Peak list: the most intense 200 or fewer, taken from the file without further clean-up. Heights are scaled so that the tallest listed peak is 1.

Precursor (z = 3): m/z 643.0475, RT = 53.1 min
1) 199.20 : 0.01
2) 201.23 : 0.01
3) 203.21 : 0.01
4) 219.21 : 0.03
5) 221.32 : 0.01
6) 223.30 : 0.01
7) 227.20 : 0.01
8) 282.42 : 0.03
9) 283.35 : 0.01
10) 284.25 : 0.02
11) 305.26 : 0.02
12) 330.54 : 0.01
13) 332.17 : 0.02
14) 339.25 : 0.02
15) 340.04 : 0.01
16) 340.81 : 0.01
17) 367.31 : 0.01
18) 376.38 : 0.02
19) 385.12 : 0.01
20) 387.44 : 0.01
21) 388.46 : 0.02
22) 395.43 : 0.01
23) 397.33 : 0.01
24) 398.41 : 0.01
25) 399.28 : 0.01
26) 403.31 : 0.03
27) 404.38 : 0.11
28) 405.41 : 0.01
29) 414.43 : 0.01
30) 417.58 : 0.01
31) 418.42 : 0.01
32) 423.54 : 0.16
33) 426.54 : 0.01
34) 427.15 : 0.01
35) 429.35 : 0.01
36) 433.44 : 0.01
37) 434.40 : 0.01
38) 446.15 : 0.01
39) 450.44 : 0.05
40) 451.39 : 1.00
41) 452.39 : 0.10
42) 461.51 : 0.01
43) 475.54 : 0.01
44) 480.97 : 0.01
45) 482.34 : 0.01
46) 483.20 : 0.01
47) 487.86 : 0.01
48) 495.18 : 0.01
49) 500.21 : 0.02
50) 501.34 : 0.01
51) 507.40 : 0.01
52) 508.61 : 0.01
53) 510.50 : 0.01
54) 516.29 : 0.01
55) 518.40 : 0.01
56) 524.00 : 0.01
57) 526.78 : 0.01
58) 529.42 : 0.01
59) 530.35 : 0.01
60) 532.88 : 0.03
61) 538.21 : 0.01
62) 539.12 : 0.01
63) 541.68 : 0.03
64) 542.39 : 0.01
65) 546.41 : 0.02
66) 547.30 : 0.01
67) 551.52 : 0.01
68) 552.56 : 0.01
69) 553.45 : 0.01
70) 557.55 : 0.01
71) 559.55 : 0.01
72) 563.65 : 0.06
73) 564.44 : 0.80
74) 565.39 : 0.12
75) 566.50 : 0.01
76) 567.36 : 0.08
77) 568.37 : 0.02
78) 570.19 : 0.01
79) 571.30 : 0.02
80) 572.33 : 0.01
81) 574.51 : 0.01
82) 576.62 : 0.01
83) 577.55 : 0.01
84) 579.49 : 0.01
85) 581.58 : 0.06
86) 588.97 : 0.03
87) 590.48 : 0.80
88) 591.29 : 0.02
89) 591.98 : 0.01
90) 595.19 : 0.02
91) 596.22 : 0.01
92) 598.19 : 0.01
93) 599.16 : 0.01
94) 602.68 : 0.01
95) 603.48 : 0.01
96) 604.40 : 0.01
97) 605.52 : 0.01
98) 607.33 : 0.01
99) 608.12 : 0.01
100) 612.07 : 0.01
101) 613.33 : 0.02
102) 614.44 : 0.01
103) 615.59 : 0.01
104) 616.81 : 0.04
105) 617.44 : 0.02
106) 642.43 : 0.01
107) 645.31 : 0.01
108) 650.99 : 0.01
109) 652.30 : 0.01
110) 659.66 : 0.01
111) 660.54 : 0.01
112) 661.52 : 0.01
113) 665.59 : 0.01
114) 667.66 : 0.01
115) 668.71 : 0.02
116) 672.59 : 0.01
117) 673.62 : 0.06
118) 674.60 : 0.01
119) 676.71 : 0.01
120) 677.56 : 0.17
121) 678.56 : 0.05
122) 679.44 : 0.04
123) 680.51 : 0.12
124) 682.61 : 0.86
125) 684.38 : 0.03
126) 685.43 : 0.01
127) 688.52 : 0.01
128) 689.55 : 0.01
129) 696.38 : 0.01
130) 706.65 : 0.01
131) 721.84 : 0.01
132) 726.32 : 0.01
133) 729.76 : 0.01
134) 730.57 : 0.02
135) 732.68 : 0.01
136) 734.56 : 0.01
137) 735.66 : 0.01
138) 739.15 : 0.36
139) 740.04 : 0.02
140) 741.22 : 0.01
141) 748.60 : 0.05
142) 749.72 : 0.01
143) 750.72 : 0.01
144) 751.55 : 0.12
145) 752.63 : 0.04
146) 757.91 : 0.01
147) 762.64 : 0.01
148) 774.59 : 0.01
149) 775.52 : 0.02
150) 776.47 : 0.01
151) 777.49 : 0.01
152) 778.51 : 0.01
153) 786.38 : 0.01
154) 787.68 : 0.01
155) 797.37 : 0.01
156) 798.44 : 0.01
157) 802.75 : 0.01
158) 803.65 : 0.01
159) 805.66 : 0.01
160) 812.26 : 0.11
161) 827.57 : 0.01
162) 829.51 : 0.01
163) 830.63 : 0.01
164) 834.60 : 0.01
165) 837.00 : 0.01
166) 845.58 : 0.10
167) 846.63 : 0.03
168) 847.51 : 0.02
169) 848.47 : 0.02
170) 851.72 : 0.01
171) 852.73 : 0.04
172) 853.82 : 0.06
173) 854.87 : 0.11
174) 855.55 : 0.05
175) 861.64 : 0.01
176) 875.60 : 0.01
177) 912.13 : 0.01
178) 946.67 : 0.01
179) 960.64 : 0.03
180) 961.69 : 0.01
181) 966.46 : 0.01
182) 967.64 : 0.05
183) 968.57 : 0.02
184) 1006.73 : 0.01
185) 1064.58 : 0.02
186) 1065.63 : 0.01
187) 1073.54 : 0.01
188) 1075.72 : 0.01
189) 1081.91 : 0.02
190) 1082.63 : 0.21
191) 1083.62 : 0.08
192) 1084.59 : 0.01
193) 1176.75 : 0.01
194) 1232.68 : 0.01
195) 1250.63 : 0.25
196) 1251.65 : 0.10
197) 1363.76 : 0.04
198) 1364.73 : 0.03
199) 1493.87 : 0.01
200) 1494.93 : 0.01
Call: [+304.2054]-VYLATDDPALLK[+304.2054]
P(correct): 99%
Close rivals: none close
PTMs: an iTRAQ 8-plex tag on the N-terminus and an iTRAQ 8-plex tag on K12 | Error: -4.2 ppm | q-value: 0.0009 | From protein: Alpha-(1,6)-fucosyltransferase (Fut8, Q6EV76) | Position in protein: 404-415 | Neutral mass: 1926.121 Da | Residues the ladder does not order: T5-D6
Peak labels:
y1	451.39
b10 2+	682.61
y2	564.44
b8 2+	590.48
b11 2+	739.15
b9	1250.63
b7	1082.63
y3	677.56
y5 2+	423.54
y2 13C	565.39
b4	751.55
b3	680.51
b1	404.38
y5	845.58
b9 13C	1251.65
y1 13C	452.39
b2	567.36
b7 13C	1083.62
b10-H2O 2+	673.62
y4	748.60
y3 13C	678.56
b6	967.64
b10	1363.76
b4 13C	752.63
y5 13C	846.63
b7-H2O 2+	532.88
y6	960.64
y8 2+	588.97
b10 13C	1364.73
y3 2+	339.25
b6 13C	968.57
b2 13C	568.37
b1 13C	405.41
y6 13C	961.69
y4 13C	749.72

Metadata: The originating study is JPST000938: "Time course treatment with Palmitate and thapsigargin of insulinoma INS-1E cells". The material is from Rattus rattus. Experimental condition: material: INS-1E insulinoma cells; strain: INS-1E. Digestion was done with trypsin. Fragmentation: CID; instrument: LTQ Orbitrap Velos. Fragment tolerance: 0.5 m/z.